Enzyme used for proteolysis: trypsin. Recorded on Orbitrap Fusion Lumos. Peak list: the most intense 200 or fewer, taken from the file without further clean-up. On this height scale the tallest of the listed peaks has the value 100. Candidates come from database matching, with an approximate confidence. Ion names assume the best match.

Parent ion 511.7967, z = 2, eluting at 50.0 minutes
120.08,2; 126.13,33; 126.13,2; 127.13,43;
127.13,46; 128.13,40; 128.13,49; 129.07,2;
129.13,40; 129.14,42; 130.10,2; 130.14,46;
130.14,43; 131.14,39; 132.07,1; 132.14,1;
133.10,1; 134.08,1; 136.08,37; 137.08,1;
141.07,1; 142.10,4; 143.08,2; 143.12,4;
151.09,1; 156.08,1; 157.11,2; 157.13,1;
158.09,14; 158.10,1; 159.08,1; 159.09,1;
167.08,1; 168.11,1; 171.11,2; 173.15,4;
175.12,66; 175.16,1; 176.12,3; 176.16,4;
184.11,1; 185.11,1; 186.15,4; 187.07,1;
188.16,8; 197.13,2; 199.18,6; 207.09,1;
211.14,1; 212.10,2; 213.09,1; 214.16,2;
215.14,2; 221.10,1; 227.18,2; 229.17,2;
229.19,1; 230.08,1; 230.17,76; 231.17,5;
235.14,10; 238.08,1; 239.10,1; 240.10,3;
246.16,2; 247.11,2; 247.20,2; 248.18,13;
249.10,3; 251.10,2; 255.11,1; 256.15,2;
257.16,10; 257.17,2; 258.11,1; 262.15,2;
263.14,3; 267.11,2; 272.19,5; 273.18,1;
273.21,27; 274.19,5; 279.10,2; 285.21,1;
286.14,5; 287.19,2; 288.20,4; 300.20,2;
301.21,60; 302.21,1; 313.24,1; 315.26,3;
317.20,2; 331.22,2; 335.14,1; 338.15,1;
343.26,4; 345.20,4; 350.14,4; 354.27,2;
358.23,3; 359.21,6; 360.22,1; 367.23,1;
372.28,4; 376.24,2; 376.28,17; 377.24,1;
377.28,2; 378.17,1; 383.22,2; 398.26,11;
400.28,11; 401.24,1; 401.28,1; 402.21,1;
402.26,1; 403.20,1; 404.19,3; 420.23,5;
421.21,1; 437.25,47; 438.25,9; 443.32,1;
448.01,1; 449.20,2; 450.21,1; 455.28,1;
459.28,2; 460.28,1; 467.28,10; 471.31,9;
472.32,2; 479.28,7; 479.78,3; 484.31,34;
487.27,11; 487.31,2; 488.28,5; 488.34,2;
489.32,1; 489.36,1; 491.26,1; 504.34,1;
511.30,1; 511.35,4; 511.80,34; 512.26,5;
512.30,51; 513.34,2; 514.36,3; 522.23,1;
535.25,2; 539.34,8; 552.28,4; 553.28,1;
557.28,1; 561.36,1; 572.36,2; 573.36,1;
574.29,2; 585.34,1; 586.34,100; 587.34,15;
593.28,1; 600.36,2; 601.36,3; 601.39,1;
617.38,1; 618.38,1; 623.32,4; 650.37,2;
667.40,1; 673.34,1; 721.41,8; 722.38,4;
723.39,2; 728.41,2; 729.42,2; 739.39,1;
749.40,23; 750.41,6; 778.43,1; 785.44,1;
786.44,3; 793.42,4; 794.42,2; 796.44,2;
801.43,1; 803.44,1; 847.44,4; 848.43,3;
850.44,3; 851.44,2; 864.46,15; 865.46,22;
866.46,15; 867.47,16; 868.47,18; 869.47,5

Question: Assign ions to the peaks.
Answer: y1 (175.12), y2 (274.19), y3 (437.25), y4 (552.28), y5 (623.32), y6 (722.38), b1 (301.21), b2 (400.28), b3 (471.31), b4 (586.34), b5 (749.40), y1-H2O (157.11), y1-NH3 (158.09), y2-NH3 (257.16), y3-NH3 (420.23), y4-NH3 (535.25), a1 (273.21), a2 (372.28), a3 (443.32), a5 (721.41), prec++ (511.80), internal VA-CO (143.12), internal AD-CO (159.08), internal VA (171.11), internal AD (187.07), internal YV-CO (235.14), internal DY-CO (251.10), internal YV (263.14), internal DY (279.10), internal VAD (286.14), internal ADY (350.14), internal DYV (378.17), internal VADY (449.20), imm Y (136.08), tag ion (230.17), tag reporter (126.13), tag reporter (126.13), tag reporter (127.13), tag reporter (127.13), tag reporter (128.13), tag reporter (128.13), tag reporter (129.13), tag reporter (129.14), tag reporter (130.14), tag reporter (130.14), tag reporter (131.14), tag reporter isotope (132.14), imm Y isotope (137.08), y1 isotope (176.12), tag ion isotope (231.17), b1 isotope (302.21), b2 isotope (401.28), y3 isotope (438.25), internal VADY isotope (450.21), b3 isotope (472.32), y4 isotope (553.28), b4 isotope (587.34), y6 isotope (723.39), b5 isotope (750.41)

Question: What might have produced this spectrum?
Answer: (tmt)-AVADYVR - 99%